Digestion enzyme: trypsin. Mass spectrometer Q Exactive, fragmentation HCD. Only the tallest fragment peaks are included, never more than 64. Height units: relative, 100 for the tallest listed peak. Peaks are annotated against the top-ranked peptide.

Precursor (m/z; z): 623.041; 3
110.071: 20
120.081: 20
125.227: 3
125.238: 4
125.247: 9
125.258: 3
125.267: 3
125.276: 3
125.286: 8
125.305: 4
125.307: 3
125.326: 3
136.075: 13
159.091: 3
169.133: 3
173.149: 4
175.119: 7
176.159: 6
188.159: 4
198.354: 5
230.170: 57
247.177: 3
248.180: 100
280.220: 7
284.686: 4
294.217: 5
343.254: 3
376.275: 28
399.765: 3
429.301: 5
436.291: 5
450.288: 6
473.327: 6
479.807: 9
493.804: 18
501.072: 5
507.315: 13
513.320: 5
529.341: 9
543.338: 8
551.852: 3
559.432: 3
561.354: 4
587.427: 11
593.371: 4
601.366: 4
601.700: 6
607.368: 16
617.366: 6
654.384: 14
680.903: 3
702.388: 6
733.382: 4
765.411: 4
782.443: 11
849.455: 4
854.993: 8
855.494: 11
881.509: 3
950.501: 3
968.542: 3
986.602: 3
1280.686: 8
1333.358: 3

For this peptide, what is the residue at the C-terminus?
Lysine, written K.

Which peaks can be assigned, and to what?
376.275 = y1, 507.315 = y2, 654.384 = y3, 782.443 = y4, 881.509 = y5, 968.542 = y6, 1280.686 = y9, 587.427 = b1, 294.217 = b1 2+, 399.765 = b3 2+, 450.288 = b4 2+, 986.602 = b5, 493.804 = b5 2+, 543.338 = b6 2+, 607.368 = b7 2+, 680.903 = b8 2+, 765.411 = y4-NH3, 559.432 = a1, 617.366 = p-NH3 3+, 120.081 = F immonium, 230.170 = cleaved tag

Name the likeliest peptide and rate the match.
[TMT6plex]-K[TMT6plex]PNTSVQFMK[TMT6plex], very strong

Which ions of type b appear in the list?
b1, b3, b4, b5, b6, b7 and b8.

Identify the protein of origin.
Fatty acid synthase (A0A8C5A6L5), residues 193 to 202; number of other genes with the same peptide: 9.

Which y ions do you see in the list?
y1, y2, y3, y4, y5, y6 and y9.

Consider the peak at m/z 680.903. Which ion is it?
The peak at m/z 680.903 is assigned to b8 2+, which represents the first 8 residues (KPNTSVQF), charge 2+.